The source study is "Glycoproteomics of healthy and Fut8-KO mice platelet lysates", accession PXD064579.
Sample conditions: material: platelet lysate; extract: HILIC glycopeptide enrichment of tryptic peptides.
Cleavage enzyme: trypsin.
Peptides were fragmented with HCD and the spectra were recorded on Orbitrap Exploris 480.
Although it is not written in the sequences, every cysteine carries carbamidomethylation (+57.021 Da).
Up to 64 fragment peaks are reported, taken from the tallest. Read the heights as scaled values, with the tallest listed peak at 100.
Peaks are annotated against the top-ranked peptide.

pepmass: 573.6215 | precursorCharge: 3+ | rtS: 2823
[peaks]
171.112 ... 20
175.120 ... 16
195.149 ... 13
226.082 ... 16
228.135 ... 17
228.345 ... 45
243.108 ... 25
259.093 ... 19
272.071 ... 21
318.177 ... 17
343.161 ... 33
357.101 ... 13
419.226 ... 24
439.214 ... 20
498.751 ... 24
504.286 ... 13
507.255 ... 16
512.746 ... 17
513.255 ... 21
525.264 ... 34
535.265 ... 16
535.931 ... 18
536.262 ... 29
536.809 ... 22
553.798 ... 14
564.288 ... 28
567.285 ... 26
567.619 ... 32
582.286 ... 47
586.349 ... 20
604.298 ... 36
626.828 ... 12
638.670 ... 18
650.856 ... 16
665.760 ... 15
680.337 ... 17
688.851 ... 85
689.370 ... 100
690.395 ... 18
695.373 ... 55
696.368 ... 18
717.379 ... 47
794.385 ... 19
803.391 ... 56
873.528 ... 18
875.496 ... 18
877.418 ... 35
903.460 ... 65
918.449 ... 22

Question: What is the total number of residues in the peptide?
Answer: A total of 16 residues.

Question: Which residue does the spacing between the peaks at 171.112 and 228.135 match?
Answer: Difference 57.023, in line with glycine (G) (residue mass 57.021).

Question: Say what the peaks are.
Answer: y(3) +NGK 318.177 | y(4) +T 419.226 | y(5) +Y 582.286 | y(6) +L 695.373 | y(12)(2+) 688.851 | y(15)(2+) +GGD 803.391 | y(15)(3+) 535.931 | b(2) +LG 171.112 | b(3) +G 228.135 | b(4) +D 343.161 | b(9) 877.418 | b(9)(2+) 439.214 | b(10)(2+) +F 512.746 | y(12)-NH3(2+) 680.337 | y(15)-H2O(2+) 794.385 | parent-H2O(3+) 567.619 | int(PKGDH) 535.265 | y(15)(3+) iso1 536.262

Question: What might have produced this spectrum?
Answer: LGGDPKGDHFLYTNGK, probability 99%